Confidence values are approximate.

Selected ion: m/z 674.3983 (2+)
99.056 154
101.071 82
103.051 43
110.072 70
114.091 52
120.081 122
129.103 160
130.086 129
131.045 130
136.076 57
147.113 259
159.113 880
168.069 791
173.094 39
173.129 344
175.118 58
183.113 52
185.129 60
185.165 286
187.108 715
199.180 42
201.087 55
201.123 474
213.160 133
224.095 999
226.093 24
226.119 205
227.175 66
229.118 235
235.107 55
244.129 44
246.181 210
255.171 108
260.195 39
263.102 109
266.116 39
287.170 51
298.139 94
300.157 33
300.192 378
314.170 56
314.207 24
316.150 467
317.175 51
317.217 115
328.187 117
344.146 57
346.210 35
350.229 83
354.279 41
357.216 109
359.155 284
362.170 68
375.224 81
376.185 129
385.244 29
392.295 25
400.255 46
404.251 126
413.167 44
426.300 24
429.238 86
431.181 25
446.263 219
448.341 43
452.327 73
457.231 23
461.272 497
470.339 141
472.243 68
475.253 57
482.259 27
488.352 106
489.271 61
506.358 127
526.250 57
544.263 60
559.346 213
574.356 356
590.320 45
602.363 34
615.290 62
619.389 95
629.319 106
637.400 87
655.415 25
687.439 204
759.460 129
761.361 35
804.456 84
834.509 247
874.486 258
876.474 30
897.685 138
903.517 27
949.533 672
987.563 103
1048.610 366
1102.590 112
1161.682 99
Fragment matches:
120.08,imm(F)
129.10,y1-H2O
130.09,y1-NH3
147.11,y1
159.11,a2
187.11,b2
260.20,y2
300.19,b3
317.22,y3
328.19,internal LVD
362.17,internal VDF
376.19,internal DFL
404.25,y4
461.27,y5
475.25,internal LVDF
489.27,internal DFLI
574.36,y6
687.44,y7
834.51,y8
949.53,y9
1048.61,y10
1161.68,y11
Leading candidate: SVLVDFLIGSGLK (0.99)
Mods: none
Chemical formula: C63H106N14O18
Mass error: +0.8 ppm
Bonds covered: 11 of 12
Measured neutral mass: 1346.782 Da
Order not shown by the fragments: S1-V2

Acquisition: The specimen is from Mus musculus. The digestion used trypsin. Run on Q Exactive HF.